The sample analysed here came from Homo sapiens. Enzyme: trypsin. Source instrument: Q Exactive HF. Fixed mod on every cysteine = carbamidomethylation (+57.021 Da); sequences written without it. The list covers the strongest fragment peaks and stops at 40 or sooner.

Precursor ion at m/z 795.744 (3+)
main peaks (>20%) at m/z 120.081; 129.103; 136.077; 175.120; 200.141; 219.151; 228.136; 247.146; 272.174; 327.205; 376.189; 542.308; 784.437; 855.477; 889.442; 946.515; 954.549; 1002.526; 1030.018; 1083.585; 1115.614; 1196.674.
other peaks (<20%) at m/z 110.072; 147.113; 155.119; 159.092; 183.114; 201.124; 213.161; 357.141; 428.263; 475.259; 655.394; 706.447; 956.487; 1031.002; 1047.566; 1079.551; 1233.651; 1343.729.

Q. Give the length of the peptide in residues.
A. Length: 21 residues.

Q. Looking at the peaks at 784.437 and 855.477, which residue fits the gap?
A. Gap: 71.040 | Match: alanine (A) | Residue mass: 71.037

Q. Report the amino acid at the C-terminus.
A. R = arginine.

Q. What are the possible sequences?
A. NLVFEDNDNKLEVAELNGVPR
Probability: 0.99
Other contenders: none

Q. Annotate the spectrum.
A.
imm. F	120.081
y1	175.120
a2	200.141
int LV	213.161
int VF-CO	219.151
b2	228.136
int VF	247.146
y2	272.174
b3	327.205
int VFE	376.189
y4	428.263
y5	542.308
y6	655.394
y7	784.437
y8	855.477
y9	954.549
y17++	956.487
y18++	1030.018
y19++	1079.551
y10	1083.585
y11	1196.674

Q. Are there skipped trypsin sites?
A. Uncut after K10; total 1.

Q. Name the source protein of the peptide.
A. Plakophilin-2 (PKP2, Q99959), residues 421 to 441.

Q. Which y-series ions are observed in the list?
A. y1, y2, y4, y5, y6, y7, y8, y9, y10, y11, y17, y18 and y19.